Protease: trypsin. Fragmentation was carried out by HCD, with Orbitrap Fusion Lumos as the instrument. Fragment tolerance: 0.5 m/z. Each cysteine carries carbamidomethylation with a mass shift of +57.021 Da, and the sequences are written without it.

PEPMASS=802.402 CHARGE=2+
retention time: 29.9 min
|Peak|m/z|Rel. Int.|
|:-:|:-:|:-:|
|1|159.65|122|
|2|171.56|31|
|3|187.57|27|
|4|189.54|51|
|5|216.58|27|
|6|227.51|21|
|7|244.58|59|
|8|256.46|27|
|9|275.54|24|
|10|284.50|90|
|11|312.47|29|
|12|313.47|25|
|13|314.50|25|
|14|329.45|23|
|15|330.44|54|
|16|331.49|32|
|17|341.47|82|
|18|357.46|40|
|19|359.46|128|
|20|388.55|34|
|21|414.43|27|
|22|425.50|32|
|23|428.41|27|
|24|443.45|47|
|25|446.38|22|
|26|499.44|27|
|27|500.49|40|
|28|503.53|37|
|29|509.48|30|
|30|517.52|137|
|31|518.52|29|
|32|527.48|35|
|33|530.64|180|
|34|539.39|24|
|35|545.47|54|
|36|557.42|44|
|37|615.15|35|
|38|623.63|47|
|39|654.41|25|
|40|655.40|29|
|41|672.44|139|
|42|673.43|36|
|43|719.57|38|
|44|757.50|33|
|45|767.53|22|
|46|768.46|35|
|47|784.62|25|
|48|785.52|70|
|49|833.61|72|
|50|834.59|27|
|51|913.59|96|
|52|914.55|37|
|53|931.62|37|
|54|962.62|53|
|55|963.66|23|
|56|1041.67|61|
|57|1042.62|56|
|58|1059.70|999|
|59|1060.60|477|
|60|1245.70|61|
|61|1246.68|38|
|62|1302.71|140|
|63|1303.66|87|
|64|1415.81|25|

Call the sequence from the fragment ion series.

The precursor ion (m/z 802.402, charge 2+) has a neutral mass of 1602.789 Da.

y series, C-terminal end first, starting from the mass of water plus a proton (19.018):
y2 275.54: +256.52 = a mass that would fit K/Q + K/Q
y3 388.55: +113.01 = L/I
y4 503.53: +114.98 = D
y6 719.57: +216.04 = a gap consistent with D + T, or E + S
y7 833.61: +114.04 = N
y8 962.62: +129.01 = E
y9 1059.70: +97.08 = P
y10 1245.70: +186.00 = W
y11 1302.71: +57.01 = G
y12 1415.81: +113.10 = L/I
Final y -> MH+: 187.99 = a gap consistent with G + M, or S + T

Reading the b ions from the N-terminus, with a proton (1.007) as the start:
b? 359.46: +358.45 = a stretch that the mass alone does not identify
b? 545.47: +186.01 = W

These singly charged ions give only part of the sequence: [187.99 Da]LGWPEN[216.04 Da]DL[256.52 Da]. Mass does not tell L from I, so L stands for either.

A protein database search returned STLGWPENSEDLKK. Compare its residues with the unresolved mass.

187.99 = ST (calculated 188.080)
216.04 = SE (calculated 216.075)
256.52 = KK (calculated 256.190)
Calculated mass 1602.789 Da; observed 1602.789 Da.

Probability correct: 0.99
Labelled peaks: y9 at 1059.70, y9 13C at 1060.60, y9^2 at 530.64, y11 at 1302.71, a5 at 517.52, b4 at 359.46, b3-H2O at 284.50, y11 13C at 1303.66, b4-H2O at 341.47, y7 at 833.61, y10 at 1245.70, y9-H2O at 1041.67, b5 at 545.47, y8 at 962.62, y10^2 at 623.63, y6 at 719.57, y10 13C at 1246.68, y4 at 503.53, b5-H2O at 527.48, y3 at 388.55, y7 13C at 834.59, y12 at 1415.81, y2 at 275.54, y8 13C at 963.66